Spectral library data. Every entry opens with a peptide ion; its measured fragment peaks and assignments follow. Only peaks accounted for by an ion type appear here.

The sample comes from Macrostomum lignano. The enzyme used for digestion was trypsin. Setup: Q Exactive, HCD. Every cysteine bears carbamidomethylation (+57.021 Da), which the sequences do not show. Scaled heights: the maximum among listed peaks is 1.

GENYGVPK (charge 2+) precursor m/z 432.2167
-----
102.056=0.16 imm. E
129.103=0.38 y(1)-H2O
130.087=0.13 y(1)-NH3
136.076=0.22 imm. Y
147.113=0.27 y(1)
159.077=0.47 a(2)
187.072=0.23 b(2)
226.155=0.16 y(2)-H2O
244.166=1.00 y(2)
250.119=0.08 internal NY-CO
278.114=0.18 internal NY
283.104=0.09 b(3)-H2O
301.115=0.06 b(3)
335.135=0.18 internal NYG
400.256=0.10 y(4)
563.320=0.07 y(5)
677.364=0.13 y(6)
-----
How sure: almost certain

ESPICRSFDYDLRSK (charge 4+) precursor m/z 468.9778
-----
102.055=0.10 a(1)
120.081=0.26 imm. F
129.102=0.17 y(1)-H2O
130.086=0.11 y(1)-NH3
136.076=0.87 imm. Y
147.113=0.08 y(1)
183.149=0.93 internal PI-CO
189.087=0.26 a(2)
199.071=0.24 b(2)-H2O
211.144=0.14 internal PI
252.168=1.00 y(4)++
296.124=0.12 b(3)-H2O
390.246=0.11 y(3)
391.214=0.21 y(6)++
414.959=0.20 y(13)++++
415.210=0.20 y(13)++++ isotope
482.898=0.16 y(11)+++
503.330=0.50 y(4)
520.591=0.11 y(12)+++
552.942=0.13 y(13)+++
618.357=0.29 y(5)
723.842=0.22 y(11)++
780.390=0.15 y(12)++
781.413=0.12 y(6)
-----
How sure: almost certain